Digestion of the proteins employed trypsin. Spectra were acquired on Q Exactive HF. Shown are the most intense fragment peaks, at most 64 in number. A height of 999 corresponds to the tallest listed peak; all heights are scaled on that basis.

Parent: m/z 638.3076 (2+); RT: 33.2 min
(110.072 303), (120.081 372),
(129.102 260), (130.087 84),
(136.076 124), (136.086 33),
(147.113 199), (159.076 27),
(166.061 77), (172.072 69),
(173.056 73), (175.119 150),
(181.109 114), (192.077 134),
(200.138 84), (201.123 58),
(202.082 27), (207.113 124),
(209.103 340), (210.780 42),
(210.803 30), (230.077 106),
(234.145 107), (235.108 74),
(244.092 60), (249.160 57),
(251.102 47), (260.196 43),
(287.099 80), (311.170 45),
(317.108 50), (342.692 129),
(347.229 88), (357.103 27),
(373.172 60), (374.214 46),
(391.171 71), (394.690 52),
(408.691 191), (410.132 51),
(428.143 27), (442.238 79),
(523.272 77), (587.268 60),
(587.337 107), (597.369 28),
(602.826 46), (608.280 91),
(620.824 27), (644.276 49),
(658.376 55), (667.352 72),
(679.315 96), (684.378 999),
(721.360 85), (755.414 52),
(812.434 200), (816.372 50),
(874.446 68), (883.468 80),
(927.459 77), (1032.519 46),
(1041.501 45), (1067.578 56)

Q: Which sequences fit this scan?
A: FSNDGAPGGVAQR
Confidence: 99%

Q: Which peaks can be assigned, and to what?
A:
mz,ion
684.38,y7
120.08,imm(F)
812.43,y9
175.12,y1
342.69,y7++
207.11,a2
287.10,int. NDG
927.46,y10
235.11,b2
667.35,y7-NH3
244.09,int. DGA
755.41,y8
317.11,int. SND
374.21,y3
1041.50,y11
311.17,int. PGGV

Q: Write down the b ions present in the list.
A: b2.